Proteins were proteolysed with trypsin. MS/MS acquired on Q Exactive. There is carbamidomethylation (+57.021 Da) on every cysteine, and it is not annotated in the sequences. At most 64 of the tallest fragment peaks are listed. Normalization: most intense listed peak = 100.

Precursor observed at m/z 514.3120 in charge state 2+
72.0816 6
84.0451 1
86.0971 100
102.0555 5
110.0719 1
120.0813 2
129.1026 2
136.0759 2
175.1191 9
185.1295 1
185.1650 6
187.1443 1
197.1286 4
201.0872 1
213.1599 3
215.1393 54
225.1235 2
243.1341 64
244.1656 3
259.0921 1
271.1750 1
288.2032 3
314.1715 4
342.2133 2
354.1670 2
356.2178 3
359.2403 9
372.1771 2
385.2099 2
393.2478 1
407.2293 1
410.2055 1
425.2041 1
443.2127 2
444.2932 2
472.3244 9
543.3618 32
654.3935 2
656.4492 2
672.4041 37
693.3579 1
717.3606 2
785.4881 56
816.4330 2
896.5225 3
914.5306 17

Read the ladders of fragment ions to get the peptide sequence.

The neutral mass calculated from the precursor m/z 514.3120 and charge 2+ is 1026.609 Da.

With water plus a proton (19.018) as the starting point, the y ladder from the C-terminus reads:
y1 175.1191: +156.1013 = R
y2 288.2032: +113.0841 = L/I
y3 359.2403: +71.0371 = A
y4 472.3244: +113.0841 = L/I
y5 543.3618: +71.0374 = A
y6 672.4041: +129.0423 = E
y7 785.4881: +113.0840 = L/I
y8 914.5306: +129.0425 = E
The whole peptide (MH+) lies 113.09 above the last y ion, matching L/I

With a proton (1.007) as the starting point, the b ladder from the N-terminus reads:
b2 243.1341: +242.1268 = a gap that could be E + L/I, or K + N
b3 356.2178: +113.0837 = L/I

Answer: the peptide is IEIEAIAIR, with calculated mass 1026.607 Da. The ladders do not distinguish L from I.

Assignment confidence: 99%
Interpreted peaks: {"84.0451": "imm. E-H2O", "86.0971": "imm. L/I", "102.0555": "imm. E", "175.1191": "y1", "185.1295": "internal AI", "201.0872": "internal EA", "215.1393": "a2", "225.1235": "b2-H2O", "243.1341": "b2", "271.1750": "y2-NH3", "288.2032": "y2", "314.1715": "internal IEA", "342.2133": "y3-NH3", "354.1670": "internal EIE-H2O", "356.2178": "b3", "359.2403": "y3", "372.1771": "internal EIE", "385.2099": "internal EAIA", "393.2478": "y7(2+)", "443.2127": "internal EIEA", "472.3244": "y4", "543.3618": "y5", "654.3935": "y6-H2O", "672.4041": "y6", "785.4881": "y7", "896.5225": "y8-H2O", "914.5306": "y8"}